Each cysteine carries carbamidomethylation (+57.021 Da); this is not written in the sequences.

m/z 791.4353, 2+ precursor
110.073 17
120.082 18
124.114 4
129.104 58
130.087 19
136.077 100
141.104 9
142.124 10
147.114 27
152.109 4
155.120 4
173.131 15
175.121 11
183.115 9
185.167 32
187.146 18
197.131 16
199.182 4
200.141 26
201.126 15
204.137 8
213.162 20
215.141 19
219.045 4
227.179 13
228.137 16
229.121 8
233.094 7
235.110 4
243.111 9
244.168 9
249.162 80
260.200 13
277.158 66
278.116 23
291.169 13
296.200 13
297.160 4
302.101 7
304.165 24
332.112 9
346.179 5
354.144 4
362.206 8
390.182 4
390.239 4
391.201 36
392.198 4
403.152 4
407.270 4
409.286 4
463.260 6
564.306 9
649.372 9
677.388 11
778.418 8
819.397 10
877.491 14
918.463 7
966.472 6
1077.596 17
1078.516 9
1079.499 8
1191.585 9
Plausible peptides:
#1 IYNISIVENQFIK picked at isotope +1 (fairly high)
#2 IYN[Deamidated]ISIVENQFIK (very low)
The extra dalton could be deamidation or an isotope peak.
Formula: C74H117N17O21
Matched intensity: 66%
Observed mass: 1580.856 Da (M+1 peak)
Ions assigned under the best match:
110.073 17 ?
120.082 18 F immonium
124.114 4 ?
129.104 58 y1-H2O
130.087 19 y1-NH3
136.077 100 Y immonium
141.104 9 ?
142.124 10 ?
147.114 27 y1
152.109 4 ?
155.120 4 ?
173.131 15 int(IS-CO)
175.121 11 ?
183.115 9 int(IS-H2O)
185.167 32 int(IV-CO)
187.146 18 ?
197.131 16 ?
199.182 4 ?
200.141 26 int(NI-CO)
201.126 15 int(IS)
204.137 8 ?
213.162 20 int(IV)
215.141 19 ?
219.045 4 ?
227.179 13 ?
228.137 16 int(NI)
229.121 8 int(VE)
233.094 7 ?
235.110 4 ?
243.111 9 int(NQ)
244.168 9 ?
249.162 80 a2
260.200 13 y2
277.158 66 b2
278.116 23 int(YN)
291.169 13 ?
296.200 13 ?
297.160 4 ?
302.101 7 ?
304.165 24 ?
332.112 9 ?
346.179 5 ?
354.144 4 ?
362.206 8 ?
390.182 4 int(NQF)
390.239 4 y3-NH3
391.201 36 b3
392.198 4 b3 M+1
403.152 4 ?
407.270 4 y3
409.286 4 ?
463.260 6 ?
564.306 9 ?
649.372 9 y5
677.388 11 ?
778.418 8 y6
819.397 10 ?
877.491 14 y7
918.463 7 ?
966.472 6 ?
1077.596 17 y9
1078.516 9 ?
1079.499 8 ?
1191.585 9 ?

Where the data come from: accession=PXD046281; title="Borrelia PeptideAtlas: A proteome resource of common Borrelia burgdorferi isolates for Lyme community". The biological material was derived from Borreliella burgdorferi.